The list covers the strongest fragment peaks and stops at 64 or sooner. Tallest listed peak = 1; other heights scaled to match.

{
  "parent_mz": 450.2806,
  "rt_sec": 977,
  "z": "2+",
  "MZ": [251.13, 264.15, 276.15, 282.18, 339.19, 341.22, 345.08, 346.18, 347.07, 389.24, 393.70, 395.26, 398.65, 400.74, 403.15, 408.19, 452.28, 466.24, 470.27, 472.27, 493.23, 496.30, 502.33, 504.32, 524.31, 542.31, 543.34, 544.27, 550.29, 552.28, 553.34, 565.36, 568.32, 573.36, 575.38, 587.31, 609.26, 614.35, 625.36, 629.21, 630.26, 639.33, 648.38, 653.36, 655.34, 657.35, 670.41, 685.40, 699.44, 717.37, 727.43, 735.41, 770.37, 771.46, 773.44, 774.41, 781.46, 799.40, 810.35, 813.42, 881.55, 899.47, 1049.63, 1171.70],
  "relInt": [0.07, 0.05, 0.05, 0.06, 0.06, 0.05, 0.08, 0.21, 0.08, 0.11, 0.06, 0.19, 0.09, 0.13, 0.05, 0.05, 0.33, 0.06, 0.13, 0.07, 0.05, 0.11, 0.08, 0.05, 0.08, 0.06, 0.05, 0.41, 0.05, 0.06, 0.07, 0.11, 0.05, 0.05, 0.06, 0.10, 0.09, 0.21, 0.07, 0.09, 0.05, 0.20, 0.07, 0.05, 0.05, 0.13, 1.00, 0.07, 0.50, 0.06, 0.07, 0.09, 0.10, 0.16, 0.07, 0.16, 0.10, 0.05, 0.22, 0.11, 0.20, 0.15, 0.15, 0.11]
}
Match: KTPAILEK
Confidence: 99%
Mods: none; Molecular formula: C41H74N10O12; Precursor error: -2.4 ppm; Matched intensity: 19%; Bonds covered: 6 of 7; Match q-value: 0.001; Precursor neutral mass: 898.547 Da; Residues the ladder does not order: E7-K8
Ions assigned: 276.15 = y2, 389.24 = y3, 502.33 = y4, 573.36 = y5, 670.41 = y6, 771.46 = y7

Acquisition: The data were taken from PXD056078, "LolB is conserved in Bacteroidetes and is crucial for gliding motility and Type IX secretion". Taxon: Flavobacterium johnsoniae. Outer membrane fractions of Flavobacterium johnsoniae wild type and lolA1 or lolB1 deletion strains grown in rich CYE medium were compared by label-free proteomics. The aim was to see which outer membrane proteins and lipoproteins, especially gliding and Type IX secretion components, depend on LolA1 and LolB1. The protein sample was treated with trypsin for digestion. Source instrument: timsTOF Pro.